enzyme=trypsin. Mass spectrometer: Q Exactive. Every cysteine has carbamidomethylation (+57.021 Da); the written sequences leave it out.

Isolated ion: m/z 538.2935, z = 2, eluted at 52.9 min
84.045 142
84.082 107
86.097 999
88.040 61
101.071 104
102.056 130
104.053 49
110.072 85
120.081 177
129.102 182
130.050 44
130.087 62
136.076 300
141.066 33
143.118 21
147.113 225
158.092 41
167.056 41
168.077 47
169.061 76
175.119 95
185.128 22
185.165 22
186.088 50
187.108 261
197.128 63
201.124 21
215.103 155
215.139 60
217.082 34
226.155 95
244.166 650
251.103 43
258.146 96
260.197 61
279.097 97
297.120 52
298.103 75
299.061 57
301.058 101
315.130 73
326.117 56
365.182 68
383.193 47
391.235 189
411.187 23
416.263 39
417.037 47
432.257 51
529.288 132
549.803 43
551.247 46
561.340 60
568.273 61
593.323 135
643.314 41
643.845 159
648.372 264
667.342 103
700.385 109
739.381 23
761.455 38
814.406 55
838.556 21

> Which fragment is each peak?
y1 +K	147.113
y2 +P	244.166
y3 +F	391.235
y5 +AV	561.340
y6 +S	648.372
y7 +I	761.455
b2 +QG	186.088
b3 +E	315.130
y1-H2O	129.102
y1-NH3	130.087
y2-H2O	226.155
b2-H2O	168.077
b2-NH3	169.061
b3-H2O	297.120
b3-NH3	298.103
b4-NH3	411.187
b6-H2O	568.273
b7-H2O	667.342
b8-H2O	814.406
a1	101.071
a2	158.092
precursor-H2O(2+)	529.288
internal-IS	201.124
internal-SAV	258.146
imm E-H2O	84.045
imm K-NH3	84.082
imm L/I	86.097
imm E	102.056
imm F	120.081

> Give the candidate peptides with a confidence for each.
QGEISAVFPK, confident

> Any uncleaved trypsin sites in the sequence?
Missed sites: 0.